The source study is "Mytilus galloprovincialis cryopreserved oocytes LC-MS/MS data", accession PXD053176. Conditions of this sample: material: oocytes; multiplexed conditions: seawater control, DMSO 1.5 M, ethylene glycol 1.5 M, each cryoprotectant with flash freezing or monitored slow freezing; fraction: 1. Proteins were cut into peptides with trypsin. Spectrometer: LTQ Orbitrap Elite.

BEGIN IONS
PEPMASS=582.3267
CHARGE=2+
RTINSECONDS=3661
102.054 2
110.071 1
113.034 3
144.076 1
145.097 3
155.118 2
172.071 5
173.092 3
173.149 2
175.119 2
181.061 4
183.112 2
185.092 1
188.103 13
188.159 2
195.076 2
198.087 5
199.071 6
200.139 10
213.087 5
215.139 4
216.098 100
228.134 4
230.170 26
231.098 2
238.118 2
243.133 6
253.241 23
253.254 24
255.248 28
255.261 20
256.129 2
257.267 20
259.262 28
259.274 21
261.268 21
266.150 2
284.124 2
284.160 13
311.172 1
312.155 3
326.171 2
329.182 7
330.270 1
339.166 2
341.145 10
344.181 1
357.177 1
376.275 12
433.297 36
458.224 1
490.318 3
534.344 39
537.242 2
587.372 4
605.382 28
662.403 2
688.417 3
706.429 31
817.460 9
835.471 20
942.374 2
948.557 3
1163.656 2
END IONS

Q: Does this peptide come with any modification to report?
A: Yes, a TMT 6/10/11-plex tag on K9.

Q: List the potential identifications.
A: TNIETATGK(tmt)
Confidence in the match: 0.99

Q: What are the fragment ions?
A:
b(2) 216.098
y(3) 534.344
y(2) 433.297
y(5) 706.429
y(4) 605.382
tag ion 230.170
y(6) 835.471
a(2) 188.103
y(1) 376.275
int(NI-CO) 200.139
y(6)-H2O 817.460
b(3) 329.182
b(2)-NH3 199.071
int(IE) 243.133
b(2)-H2O 198.087
int(ET-H2O) 213.087
int(NI) 228.134
y(4)-H2O 587.372
int(IE-CO) 215.139
b(3)-NH3 312.155
int(TA-CO) 145.097
y(5)-H2O 688.417
y(7) 948.557
int(TA) 173.092
E immonium 102.054
int(ET) 231.098
int(IET-H2O) 326.171
int(NIE-H2O) 339.166
int(IET) 344.181
b(4) 458.224
b(3)-H2O 311.172
int(NIE) 357.177